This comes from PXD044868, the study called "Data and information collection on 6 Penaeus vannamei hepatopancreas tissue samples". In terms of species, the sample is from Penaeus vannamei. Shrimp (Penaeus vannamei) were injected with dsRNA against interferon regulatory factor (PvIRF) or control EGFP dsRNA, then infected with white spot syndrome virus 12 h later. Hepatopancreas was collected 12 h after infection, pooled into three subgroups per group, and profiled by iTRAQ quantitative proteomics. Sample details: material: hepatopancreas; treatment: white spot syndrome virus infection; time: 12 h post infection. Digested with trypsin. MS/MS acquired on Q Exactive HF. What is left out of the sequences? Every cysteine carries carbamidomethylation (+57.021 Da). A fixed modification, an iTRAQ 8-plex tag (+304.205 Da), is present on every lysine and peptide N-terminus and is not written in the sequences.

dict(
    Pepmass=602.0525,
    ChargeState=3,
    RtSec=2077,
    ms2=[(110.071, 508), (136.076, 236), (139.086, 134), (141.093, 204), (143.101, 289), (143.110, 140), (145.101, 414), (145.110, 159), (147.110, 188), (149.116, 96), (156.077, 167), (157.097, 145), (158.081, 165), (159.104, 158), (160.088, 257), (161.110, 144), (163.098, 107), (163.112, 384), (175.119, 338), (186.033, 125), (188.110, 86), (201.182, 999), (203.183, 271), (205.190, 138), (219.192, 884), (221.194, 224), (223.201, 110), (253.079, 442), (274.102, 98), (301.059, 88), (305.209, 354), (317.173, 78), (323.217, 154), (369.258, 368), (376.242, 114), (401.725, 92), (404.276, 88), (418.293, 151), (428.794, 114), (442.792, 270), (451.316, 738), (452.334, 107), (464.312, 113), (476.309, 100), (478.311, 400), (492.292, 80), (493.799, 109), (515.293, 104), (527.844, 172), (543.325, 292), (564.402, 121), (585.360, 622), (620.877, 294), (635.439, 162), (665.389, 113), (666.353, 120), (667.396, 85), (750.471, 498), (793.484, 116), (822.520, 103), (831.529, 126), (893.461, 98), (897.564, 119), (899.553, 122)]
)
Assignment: KFAVDAIK (prob. 99%)
PTMs: only the fixed ones
Theoretical neutral mass: 1803.1386 Da
Mass error: -1.6 ppm
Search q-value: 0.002
Protein: Transaldolase (C7M84_011274, A0A3R7M947)
Location: 314-321
Precursor neutral mass: 1803.136 Da
Assigned peaks: 451.316 -> y1, 564.402 -> y2, 635.439 -> y3, 750.471 -> y4, 369.258 -> b1^2, 442.792 -> b2^2, 478.311 -> b3^2, 527.844 -> b4^2, 585.360 -> b5^2, 620.877 -> b6^2, 831.529 -> y5-H2O